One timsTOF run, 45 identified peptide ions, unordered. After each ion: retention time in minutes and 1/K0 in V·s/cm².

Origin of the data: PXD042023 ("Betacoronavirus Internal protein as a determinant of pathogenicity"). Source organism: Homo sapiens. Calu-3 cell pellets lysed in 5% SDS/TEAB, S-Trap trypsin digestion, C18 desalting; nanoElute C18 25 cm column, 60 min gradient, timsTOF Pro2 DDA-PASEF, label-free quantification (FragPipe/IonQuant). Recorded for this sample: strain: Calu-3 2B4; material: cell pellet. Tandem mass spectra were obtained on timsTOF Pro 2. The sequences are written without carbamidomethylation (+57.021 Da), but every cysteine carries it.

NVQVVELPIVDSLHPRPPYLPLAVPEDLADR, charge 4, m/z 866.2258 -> 1/K0 1.062, RT 52.0 min
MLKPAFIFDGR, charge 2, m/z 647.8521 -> 1/K0 0.978, RT 37.9 min
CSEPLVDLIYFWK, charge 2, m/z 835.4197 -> 1/K0 1.078, RT 55.3 min
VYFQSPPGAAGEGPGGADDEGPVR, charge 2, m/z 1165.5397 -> 1/K0 1.222, RT 33.8 min
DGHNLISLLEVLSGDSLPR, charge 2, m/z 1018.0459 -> 1/K0 1.198, RT 56.0 min
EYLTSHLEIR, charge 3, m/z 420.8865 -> 1/K0 0.779, RT 29.0 min
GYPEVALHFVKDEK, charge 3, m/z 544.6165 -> 1/K0 0.854, RT 31.9 min
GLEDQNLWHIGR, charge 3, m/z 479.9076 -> 1/K0 0.776, RT 36.1 min
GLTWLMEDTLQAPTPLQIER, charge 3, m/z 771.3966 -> 1/K0 0.940, RT 52.5 min
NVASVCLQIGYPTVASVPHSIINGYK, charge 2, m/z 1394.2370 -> 1/K0 1.426, RT 45.8 min
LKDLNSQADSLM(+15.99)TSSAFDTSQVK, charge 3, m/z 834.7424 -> 1/K0 1.093, RT 33.1 min
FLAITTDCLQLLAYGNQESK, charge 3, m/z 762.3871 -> 1/K0 1.016, RT 49.9 min
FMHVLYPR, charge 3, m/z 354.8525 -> 1/K0 0.727, RT 26.4 min
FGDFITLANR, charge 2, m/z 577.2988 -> 1/K0 0.882, RT 40.4 min
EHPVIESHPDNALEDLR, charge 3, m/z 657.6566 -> 1/K0 0.872, RT 28.4 min
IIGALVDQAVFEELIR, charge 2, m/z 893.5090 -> 1/K0 1.116, RT 54.1 min
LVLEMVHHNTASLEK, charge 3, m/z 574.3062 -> 1/K0 0.885, RT 26.9 min
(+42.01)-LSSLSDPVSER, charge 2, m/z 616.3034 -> 1/K0 0.941, RT 38.4 min
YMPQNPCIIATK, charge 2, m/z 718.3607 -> 1/K0 0.992, RT 29.9 min
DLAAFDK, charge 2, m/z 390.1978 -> 1/K0 0.741, RT 24.4 min
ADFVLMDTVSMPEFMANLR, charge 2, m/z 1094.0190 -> 1/K0 1.221, RT 55.2 min
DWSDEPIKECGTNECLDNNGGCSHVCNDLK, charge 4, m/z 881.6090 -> 1/K0 1.002, RT 31.5 min
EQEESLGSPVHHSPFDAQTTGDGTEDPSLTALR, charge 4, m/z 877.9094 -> 1/K0 0.971, RT 37.2 min
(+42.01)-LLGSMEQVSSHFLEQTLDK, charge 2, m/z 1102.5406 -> 1/K0 1.282, RT 36.8 min
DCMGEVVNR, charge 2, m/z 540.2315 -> 1/K0 0.860, RT 19.8 min
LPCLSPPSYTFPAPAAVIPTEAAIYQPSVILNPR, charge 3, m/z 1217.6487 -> 1/K0 1.401, RT 55.1 min
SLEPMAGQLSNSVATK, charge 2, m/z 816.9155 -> 1/K0 1.072, RT 32.6 min
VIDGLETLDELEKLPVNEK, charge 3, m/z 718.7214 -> 1/K0 0.998, RT 47.1 min
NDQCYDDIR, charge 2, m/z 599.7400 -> 1/K0 0.895, RT 17.3 min
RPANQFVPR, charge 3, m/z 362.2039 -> 1/K0 0.696, RT 12.9 min
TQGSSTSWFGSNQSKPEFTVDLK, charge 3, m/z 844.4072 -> 1/K0 0.995, RT 40.2 min
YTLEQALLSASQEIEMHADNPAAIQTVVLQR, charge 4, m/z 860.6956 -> 1/K0 1.091, RT 55.0 min
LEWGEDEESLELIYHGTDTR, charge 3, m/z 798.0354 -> 1/K0 1.055, RT 44.1 min
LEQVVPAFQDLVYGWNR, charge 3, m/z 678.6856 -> 1/K0 0.918, RT 52.3 min
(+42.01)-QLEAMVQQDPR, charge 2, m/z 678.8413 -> 1/K0 1.032, RT 36.6 min
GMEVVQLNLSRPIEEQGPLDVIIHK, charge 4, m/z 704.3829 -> 1/K0 0.970, RT 46.8 min
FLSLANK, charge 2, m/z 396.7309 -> 1/K0 0.756, RT 24.7 min
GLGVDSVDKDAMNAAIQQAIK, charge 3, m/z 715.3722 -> 1/K0 1.017, RT 41.9 min
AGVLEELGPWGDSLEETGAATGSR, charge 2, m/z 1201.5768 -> 1/K0 1.287, RT 48.4 min
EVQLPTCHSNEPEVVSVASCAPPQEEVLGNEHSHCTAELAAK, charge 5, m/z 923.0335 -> 1/K0 1.101, RT 36.9 min
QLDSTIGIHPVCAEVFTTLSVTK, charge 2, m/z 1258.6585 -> 1/K0 1.371, RT 46.0 min
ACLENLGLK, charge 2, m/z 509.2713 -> 1/K0 0.865, RT 29.2 min
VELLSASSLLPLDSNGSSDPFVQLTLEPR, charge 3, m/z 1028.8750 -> 1/K0 1.098, RT 55.8 min
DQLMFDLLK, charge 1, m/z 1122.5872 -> 1/K0 1.380, RT 40.2 min
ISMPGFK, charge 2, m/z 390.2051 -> 1/K0 0.724, RT 30.0 min